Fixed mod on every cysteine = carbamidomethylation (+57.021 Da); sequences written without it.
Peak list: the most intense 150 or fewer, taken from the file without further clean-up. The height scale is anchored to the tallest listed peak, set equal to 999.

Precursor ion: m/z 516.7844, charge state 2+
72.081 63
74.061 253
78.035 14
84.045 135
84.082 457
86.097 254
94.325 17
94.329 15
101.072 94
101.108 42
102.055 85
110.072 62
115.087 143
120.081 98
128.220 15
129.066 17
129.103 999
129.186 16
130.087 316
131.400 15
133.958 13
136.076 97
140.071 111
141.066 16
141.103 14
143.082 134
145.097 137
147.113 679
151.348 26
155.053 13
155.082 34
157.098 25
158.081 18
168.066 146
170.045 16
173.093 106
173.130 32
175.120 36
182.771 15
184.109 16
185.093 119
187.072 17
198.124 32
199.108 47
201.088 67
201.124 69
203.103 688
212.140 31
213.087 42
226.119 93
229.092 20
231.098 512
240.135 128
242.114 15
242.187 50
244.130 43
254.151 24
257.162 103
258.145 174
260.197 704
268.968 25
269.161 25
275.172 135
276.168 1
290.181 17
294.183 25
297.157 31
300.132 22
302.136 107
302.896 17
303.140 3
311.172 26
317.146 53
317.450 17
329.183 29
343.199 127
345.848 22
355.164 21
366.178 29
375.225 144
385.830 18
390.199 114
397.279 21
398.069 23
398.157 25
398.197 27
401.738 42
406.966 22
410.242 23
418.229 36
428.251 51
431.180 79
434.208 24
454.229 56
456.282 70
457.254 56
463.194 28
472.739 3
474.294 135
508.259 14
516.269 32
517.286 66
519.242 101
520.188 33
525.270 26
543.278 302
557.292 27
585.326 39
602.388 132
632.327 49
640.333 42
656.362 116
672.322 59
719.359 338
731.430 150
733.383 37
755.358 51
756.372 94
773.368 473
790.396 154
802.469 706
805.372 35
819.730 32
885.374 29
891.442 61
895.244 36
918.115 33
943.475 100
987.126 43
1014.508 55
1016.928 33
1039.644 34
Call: TEAEKVDIK - high
PTMs: none
Molecular formula: C44H77N11O17
Error: +4.2 ppm
Share of listed intensity explained: 63%
Cleavages seen: 7 of 8
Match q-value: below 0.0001
Precursor neutral mass: 1031.554 Da
Residues whose order the peaks leave open: T1-E2
Fragment matches:
129.103,y1-H2O
802.469,y7
260.197,y2
203.103,a2
147.113,y1
231.098,b2
773.368,b7
84.082,K-NH3 immonium
130.087,y1-NH3
86.097,L/I immonium
74.061,a1
258.145,internal EK
731.430,y6
375.225,y3
474.294,y4
84.045,E-H2O immonium
602.388,y5
240.135,internal EK-H2O
343.199,internal KVD
302.136,b3
173.093,internal EA-CO
102.055,E immonium
431.180,b4
456.282,y4-H2O
201.088,internal EA
72.081,V immonium
457.254,y8-H2O^2+
755.358,b7-H2O
428.251,internal AEKV
242.187,y2-H2O
101.108,K immonium
213.087,b2-H2O
640.333,b6-H2O
401.738,y7^2+
329.183,internal AEK
311.172,internal AEK-H2O
303.140,b3 M+1

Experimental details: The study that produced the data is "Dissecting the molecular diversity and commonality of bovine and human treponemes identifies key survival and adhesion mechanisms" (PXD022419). The sample: organism: Treponema phagedenis; material: cell pellet. The peptides come from proteins digested with trypsin. Which instrument? Q Exactive.